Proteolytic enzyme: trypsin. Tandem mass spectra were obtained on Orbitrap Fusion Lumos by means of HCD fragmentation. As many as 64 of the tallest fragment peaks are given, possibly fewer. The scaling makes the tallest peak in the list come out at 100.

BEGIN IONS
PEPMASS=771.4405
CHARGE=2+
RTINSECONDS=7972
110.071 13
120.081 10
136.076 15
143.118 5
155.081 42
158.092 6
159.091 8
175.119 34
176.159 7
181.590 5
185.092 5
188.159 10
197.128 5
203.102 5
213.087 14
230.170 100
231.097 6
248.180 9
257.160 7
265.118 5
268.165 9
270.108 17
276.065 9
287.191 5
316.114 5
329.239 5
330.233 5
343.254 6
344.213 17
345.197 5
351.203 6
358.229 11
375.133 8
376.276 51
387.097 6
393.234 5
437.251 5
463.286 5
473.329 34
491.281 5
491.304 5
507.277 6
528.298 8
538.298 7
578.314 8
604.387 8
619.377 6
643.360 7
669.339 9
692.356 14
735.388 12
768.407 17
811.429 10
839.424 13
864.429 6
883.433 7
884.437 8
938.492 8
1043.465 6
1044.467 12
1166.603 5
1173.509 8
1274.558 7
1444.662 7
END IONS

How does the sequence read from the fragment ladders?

Since the precursor at m/z 771.4405 has charge 2+, its neutral mass is 1540.866 Da.

y series, read from the C-terminus, beginning at water plus a proton (19.018):
y1 376.276: +357.258 = K(+229.16)
y2 491.304: +115.028 = D
y3 604.387: +113.083 = L/I
Delta (MH+ - last y): 937.49 = unidentified residues

With a proton (1.007) as the starting point, the b ladder from the N-terminus reads:
b1 344.213: +343.206 = N with the terminal +229.16
b2 491.281: +147.068 = F
b3 578.314: +87.033 = S
b4 692.356: +114.042 = N
b5 839.424: +147.068 = F
b6 938.492: +99.068 = V
b8 1166.603: +228.111 = a gap that fits D + L/I, or E + V, or M + P (order open)
Delta mass, final b ion to full peptide (MH+ minus water): 357.26 = K(+229.16)

The spectrum is assigned to (+229.16)-NFSNFVLDK(+229.16), calculated mass 1540.866 Da. Telling L from I takes more than these masses.

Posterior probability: 99%
Fragment matches:
120.08 imm(F)
230.17 intact tag
344.21 b1
376.28 y1
463.29 a2
491.28 b2
491.30 y2
578.31 b3
604.39 y3
692.36 b4
811.43 a5
839.42 b5
938.49 b6
1166.60 b8